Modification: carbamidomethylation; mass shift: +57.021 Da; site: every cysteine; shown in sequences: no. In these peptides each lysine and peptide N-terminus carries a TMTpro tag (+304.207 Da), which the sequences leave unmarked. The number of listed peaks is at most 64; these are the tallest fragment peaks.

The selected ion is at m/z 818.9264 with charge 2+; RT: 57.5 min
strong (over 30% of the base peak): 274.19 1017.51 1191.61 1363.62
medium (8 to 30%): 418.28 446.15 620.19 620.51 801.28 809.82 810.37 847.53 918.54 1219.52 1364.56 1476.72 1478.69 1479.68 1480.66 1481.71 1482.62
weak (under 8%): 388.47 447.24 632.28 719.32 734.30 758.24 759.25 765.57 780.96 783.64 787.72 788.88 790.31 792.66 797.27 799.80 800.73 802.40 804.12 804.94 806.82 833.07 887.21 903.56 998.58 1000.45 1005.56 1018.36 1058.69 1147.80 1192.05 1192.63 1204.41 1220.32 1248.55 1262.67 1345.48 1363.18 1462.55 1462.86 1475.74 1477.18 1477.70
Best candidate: LSDNLASADGDVR
Confidence: 99%
Modified residues: only the fixed ones
Elemental formula: C61[13C]7H114N18[15N]2O26
Theoretical neutral mass: 1635.8389 Da
Bonds covered: 10 of 12
Protein match: Alkyl sulfatase C-terminal domain-containing protein (KY5_1685, A0A291Q5E0)
Protein positions: 14-26
Assigned peaks: 274.19 (y2), 418.28 (b1), 446.15 (y4), 447.24 (y4 M+1), 620.19 (b3), 632.28 (y6), 719.32 (y7), 734.30 (b4), 790.31 (y8), 809.82 (p-H2O²⁺), 847.53 (b5), 903.56 (y9), 918.54 (b6), 1000.45 (y10-NH3), 1005.56 (b7), 1017.51 (y10), 1018.36 (y10 M+1), 1058.69 (b8-H2O), 1191.61 (b9), 1219.52 (y12), 1248.55 (b10), 1363.62 (b11), 1364.56 (b11 M+1), 1462.86 (b12)

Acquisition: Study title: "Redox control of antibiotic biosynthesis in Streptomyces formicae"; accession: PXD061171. The sample material stems from Streptomyces formicae. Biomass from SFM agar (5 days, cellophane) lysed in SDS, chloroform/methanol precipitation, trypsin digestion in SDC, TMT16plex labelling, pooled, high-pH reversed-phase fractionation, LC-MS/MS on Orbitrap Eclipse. Sample conditions: material: whole-cell biomass; medium: SFM agar; time: 5 days growth. The digestion used trypsin. The peptide ions were fragmented by CID; the mass spectrometer was Orbitrap Eclipse. The fragment scans are low resolution (about ±0.5 m/z).